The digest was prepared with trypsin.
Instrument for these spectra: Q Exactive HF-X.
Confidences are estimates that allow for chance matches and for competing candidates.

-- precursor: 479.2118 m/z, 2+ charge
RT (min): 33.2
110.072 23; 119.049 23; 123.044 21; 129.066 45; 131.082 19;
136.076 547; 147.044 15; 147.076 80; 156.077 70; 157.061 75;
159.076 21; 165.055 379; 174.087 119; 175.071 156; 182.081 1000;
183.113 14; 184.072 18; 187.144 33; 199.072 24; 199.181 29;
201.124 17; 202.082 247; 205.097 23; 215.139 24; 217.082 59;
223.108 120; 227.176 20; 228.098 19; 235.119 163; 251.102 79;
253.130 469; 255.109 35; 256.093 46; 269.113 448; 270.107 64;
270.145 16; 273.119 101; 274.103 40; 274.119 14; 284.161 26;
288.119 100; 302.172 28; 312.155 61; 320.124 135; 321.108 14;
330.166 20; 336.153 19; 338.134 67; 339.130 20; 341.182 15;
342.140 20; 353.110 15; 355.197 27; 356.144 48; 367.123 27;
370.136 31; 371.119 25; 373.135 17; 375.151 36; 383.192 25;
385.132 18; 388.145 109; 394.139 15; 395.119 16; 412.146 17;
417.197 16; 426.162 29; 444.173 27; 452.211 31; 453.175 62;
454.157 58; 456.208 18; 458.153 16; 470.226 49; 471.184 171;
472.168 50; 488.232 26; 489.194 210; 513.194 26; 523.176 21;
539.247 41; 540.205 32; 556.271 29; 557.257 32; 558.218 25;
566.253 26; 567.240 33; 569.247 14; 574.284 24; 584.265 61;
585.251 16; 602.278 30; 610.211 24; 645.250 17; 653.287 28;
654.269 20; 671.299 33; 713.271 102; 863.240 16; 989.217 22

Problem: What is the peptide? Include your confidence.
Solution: NSADTISSY
Conf.: near certain

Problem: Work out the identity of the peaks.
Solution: y1 at 182.081, imm. Y at 136.076, y2 at 269.113, b2 at 202.082, b5 at 489.194, b5-H2O at 471.184, internal SS at 175.071, a2 at 174.087, b4 at 388.145, b3 at 273.119, internal ADT at 288.119, internal SS-CO at 147.076, y2-H2O at 251.102, internal SS-H2O at 157.061, y3-H2O at 338.134, internal ADT-H2O at 270.107, internal DTI-H2O at 312.155, b6-H2O at 584.265, internal DT at 217.082, b5-NH3 at 472.168, y3 at 356.144, b3-NH3 at 256.093, internal SAD at 274.103, internal SADT at 375.151, b3-H2O at 255.109, b7-H2O at 671.299, internal TI-CO at 187.144, b4-H2O at 370.136, b6 at 602.278, internal TIS at 302.172, internal TIS-H2O at 284.161, b4-NH3 at 371.119, a6 at 574.284, internal TI at 215.139, internal DT-H2O at 199.072, internal SA at 159.076, internal DTI at 330.166, internal SA-CO at 131.082, b2-H2O at 184.072, internal IS at 201.124, internal DTIS at 417.197, b6-NH3 at 585.251, internal IS-H2O at 183.113